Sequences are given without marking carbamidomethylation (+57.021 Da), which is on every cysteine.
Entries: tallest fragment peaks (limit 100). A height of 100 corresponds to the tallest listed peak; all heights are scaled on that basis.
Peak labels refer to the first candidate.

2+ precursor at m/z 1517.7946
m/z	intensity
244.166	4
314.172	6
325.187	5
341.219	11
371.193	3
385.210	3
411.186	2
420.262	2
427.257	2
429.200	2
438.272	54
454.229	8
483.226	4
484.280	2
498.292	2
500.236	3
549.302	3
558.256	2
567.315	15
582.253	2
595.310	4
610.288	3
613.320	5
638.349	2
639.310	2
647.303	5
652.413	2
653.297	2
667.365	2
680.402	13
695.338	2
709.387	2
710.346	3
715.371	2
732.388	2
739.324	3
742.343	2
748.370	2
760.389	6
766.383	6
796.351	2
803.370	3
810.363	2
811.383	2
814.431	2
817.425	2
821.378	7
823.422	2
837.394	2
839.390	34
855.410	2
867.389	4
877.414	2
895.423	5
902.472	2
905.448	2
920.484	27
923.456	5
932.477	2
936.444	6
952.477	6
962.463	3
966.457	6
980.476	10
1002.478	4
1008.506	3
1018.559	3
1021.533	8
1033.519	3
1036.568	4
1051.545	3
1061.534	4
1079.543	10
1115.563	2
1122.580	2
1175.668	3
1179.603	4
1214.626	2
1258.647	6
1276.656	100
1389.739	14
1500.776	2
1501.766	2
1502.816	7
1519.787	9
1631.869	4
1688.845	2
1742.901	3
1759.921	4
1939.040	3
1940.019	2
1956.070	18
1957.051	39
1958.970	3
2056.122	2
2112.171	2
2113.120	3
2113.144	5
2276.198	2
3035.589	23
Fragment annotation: y2 at 244.166, y3 at 341.219, y4 at 438.272, y5 at 567.315, y6 at 638.349, y7 at 709.387, y10 at 920.484, y11 at 1021.533, y12 at 1122.580, y13 at 1179.603, y14 at 1276.656, y15 at 1389.739, y16 at 1502.816, y17 at 1631.869, y18 at 1759.921, b3 at 314.172, b4 at 427.257, b5 at 498.292, b6 at 613.320, b7 at 760.389, b8 at 923.456, b9 at 980.476, b10 at 1079.543, y4-H2O at 420.262, y5-H2O at 549.302, y10-H2O at 902.472, y14-H2O at 1258.647, y18-NH3 at 1742.901, b6-H2O at 595.310, b8-H2O at 905.448, b9-H2O at 962.463, b10-H2O at 1061.534, a9 at 952.477, a10 at 1051.545, internal-PVQ at 325.187, internal-QEL at 371.193, internal-AELA at 385.210, internal-ELAD at 429.200, internal-PVQE at 454.229, internal-QELL at 484.280, internal-PVQELL at 680.402
Putative peptide: LAELADFYGVPVQELLPGTTPGGAAEPPPK
Estimated confidence: secure, 99%
Other contenders: n/a
Theoretical neutral mass: 3033.5699 Da
Mass error: +1.6 ppm
Matched intensity: 58%
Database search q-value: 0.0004
Observed mass: 3033.575 Da
Residues whose order the peaks leave open: L1-E3, P11-V12, P21-G23, P29-K30

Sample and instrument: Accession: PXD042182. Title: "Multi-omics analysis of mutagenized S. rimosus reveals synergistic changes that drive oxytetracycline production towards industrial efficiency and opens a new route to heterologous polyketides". Source organism: Streptomyces rimosus subsp. rimosus. Sample details: material: cells. Digestion enzyme: trypsin. Recorded on Q Exactive HF. Fragment peaks have been charge-reduced to 1+ wherever their charge could be determined.